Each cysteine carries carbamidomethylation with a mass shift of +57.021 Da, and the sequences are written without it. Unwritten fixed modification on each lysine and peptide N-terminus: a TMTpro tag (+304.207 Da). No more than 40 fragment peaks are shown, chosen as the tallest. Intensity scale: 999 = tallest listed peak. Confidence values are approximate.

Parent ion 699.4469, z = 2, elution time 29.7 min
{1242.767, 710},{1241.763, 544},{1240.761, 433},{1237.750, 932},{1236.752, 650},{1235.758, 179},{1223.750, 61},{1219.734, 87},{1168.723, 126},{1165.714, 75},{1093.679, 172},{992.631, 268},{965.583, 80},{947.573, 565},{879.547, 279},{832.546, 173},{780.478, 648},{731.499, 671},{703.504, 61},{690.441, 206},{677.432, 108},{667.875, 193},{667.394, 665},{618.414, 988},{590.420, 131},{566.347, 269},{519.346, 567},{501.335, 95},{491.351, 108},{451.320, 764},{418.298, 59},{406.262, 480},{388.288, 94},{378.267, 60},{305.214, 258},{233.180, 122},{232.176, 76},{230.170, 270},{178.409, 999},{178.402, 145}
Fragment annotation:
451.320	y1+
566.347	y2+
667.394	y3+
780.478	y4+
879.547	y5+
992.631	y6+
406.262	b1+
519.346	b2+
618.414	b3+
731.499	b4+
832.546	b5+
947.573	b6+
501.335	b2-H2O+
378.267	a1+
491.351	a2+
590.420	a3+
703.504	a4+
690.441	parent-H2O++
305.214	tag ion
Best candidate: TLVITDK
Probability: 0.99
Alternative assignments: none close
Molecular formula: C51[13C]14H114N10[15N]4O18
Calculated monoisotopic mass: 1396.8787 Da
Precursor mass error: +0.4 ppm
Share of listed intensity explained: 54%
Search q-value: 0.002
Species: Homo sapiens
Termini: one end was not made by the enzyme

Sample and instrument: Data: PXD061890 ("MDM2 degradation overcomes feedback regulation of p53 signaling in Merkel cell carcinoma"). The specimen is from Homo sapiens. Enzymatic digestion was performed using trypsin. Measured on Orbitrap Fusion Lumos (HCD).